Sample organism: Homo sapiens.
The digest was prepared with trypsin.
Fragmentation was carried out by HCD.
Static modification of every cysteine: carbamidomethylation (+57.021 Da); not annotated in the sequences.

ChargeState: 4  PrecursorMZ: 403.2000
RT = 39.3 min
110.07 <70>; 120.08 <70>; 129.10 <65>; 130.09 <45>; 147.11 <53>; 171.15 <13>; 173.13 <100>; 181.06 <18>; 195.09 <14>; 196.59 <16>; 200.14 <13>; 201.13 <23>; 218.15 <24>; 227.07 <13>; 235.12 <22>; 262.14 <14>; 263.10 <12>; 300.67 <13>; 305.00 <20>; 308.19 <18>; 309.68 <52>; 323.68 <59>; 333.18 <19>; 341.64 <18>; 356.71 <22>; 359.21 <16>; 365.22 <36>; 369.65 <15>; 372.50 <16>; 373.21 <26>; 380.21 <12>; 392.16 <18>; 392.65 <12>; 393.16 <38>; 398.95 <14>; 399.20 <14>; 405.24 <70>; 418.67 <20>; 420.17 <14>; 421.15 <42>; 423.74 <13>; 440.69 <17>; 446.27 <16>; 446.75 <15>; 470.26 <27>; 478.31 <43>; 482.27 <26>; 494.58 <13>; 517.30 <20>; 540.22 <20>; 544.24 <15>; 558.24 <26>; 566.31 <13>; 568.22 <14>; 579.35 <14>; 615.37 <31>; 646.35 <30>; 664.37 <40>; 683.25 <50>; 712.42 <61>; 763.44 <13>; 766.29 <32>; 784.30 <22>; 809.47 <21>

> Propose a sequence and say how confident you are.
QDGHFDTPPHLFAK
Certainty: 99%

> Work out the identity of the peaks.
immonium H	110.07
immonium F	120.08
y7(2+)	405.24
y1-H2O	129.10
y6	712.42
y1	147.11
b6-NH3	683.25
y1-NH3	130.09
y4	478.31
b4-NH3	421.15
y3	365.22
y5	615.37
b10-NH3(2+)	558.24
y2	218.15
y2-NH3	201.13
int PH	235.12
y6(2+)	356.71
b7-NH3	784.30
y7	809.47
b7-H2O(2+)	392.16
b6-H2O(2+)	341.64
y5(2+)	308.19
b8-H2O(2+)	440.69
b5-NH3	568.22
b4-H2O	420.17
int GH	195.09
int PHLFA	566.31
y2-H2O	200.14
b2-NH3	227.07
y13(3+)	494.58
b7-NH3(2+)	392.65
int FD	263.10

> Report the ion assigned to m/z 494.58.
That peak, m/z 494.58, is y13(3+): the last 13 residues (DGHFDTPPHLFAK), charge 3+.

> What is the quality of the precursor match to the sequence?
The theoretical m/z is 403.1994, which gives an error of +1.5 ppm.

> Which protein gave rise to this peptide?
MBT domain-containing protein 1 (MBTD1, Q05BQ5), residues 360 to 373.

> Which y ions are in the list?
y1, y2, y3, y4, y5, y6, y7 and y13.